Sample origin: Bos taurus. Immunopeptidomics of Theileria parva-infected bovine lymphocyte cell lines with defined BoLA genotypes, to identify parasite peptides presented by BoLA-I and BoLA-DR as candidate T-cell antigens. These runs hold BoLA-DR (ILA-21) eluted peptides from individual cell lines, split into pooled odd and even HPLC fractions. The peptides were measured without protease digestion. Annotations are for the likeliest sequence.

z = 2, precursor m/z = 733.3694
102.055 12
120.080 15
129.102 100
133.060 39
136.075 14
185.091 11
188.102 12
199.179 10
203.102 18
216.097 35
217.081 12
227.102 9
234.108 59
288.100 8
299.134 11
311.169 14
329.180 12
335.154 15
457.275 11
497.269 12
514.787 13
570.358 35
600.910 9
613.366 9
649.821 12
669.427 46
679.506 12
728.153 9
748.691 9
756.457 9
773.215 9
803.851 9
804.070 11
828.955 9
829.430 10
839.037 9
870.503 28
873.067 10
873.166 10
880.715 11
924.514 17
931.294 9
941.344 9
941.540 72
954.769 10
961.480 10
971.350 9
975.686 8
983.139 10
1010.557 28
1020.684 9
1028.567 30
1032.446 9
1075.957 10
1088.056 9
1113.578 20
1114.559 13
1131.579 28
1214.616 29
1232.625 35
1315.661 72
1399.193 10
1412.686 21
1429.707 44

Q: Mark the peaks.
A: [(133.060, "y1"), (185.091, "int(TT-H2O)"), (188.102, "a2"), (203.102, "int(TT)"), (216.097, "b2"), (217.081, "y2-NH3"), (234.108, "y2"), (311.169, "b3-H2O"), (329.180, "b3"), (335.154, "y3"), (457.275, "b4"), (514.787, "b10^2"), (570.358, "b5"), (669.427, "b6"), (756.457, "b7"), (870.503, "b8"), (924.514, "b9-NH3"), (941.540, "b9"), (1010.557, "b10-H2O"), (1028.567, "b10"), (1114.559, "b11-NH3"), (1131.579, "b11"), (1214.616, "b12-H2O"), (1232.625, "b12"), (1315.661, "b13-H2O")]

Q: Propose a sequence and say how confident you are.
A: NTLKIVSNASCTTN - near certain

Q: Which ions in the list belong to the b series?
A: b2, b3, b4, b5, b6, b7, b8, b9, b10, b11 and b12.